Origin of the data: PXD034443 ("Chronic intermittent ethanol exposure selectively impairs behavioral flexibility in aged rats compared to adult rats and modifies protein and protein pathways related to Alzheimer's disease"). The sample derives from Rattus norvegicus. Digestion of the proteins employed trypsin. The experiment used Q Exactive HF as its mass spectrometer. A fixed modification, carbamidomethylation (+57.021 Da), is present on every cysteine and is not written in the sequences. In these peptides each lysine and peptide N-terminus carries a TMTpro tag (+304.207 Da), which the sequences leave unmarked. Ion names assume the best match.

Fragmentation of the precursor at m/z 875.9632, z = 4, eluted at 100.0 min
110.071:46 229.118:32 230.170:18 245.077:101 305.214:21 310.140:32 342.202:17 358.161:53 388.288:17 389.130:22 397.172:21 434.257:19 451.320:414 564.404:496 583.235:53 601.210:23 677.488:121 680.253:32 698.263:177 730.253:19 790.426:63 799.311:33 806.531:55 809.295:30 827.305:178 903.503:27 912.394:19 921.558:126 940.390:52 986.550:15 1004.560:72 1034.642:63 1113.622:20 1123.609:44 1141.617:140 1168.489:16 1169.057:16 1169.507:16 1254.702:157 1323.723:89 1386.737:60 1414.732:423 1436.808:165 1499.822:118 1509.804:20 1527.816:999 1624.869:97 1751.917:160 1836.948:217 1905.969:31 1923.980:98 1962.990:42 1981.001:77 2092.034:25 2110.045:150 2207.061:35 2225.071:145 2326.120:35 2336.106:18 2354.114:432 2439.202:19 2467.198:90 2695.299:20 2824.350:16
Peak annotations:
451.320: y1
564.404: y2
677.488: y3
806.531: y4
921.558: y5
1034.642: y6
434.257: b1
790.426: b5
903.503: b6
1004.560: b7
1141.617: b8
1254.702: b9
1414.732: b10
1527.816: b11
1624.869: b12
1836.948: b14
1923.980: b15
1981.001: b16
2110.045: b17
2225.071: b18
2354.114: b19
2467.198: b20
2695.299: b22
2824.350: b23
986.550: b7-H2O
1123.609: b8-H2O
1509.804: b11-H2O
1905.969: b15-H2O
1962.990: b16-H2O
2092.034: b17-H2O
2207.061: b18-H2O
2336.106: b19-H2O
1113.622: a8
1386.737: a10
1499.822: a11
2326.120: a19
2439.202: a20
229.118: int(LD)
245.077: int(ED)
310.140: int(PPD)
342.202: int(LDI)
358.161: int(DEI)
389.130: int(DSGE)
397.172: int(PPDS)
583.235: int(PPDSGE)
601.210: int(PDSGED)
110.071: imm. H
305.214: cleaved tag
Sequences that fit:
1) EAGLDITHICLPPDSGEDEIIDEILK: confident
PTMs: only the fixed ones; Calculated monoisotopic mass: 3499.8253 Da; Backbone bonds with an ion: 21 of 25; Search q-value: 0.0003; Protein: Monofunctional C1-tetrahydrofolate synthase, mitochondrial (Mthfd1l, B2GUZ3); Position in protein: 120-145; Taxon: Rattus norvegicus; Observed mass: 3499.824 Da; Residues whose order the peaks leave open: A2-D5, P13-D14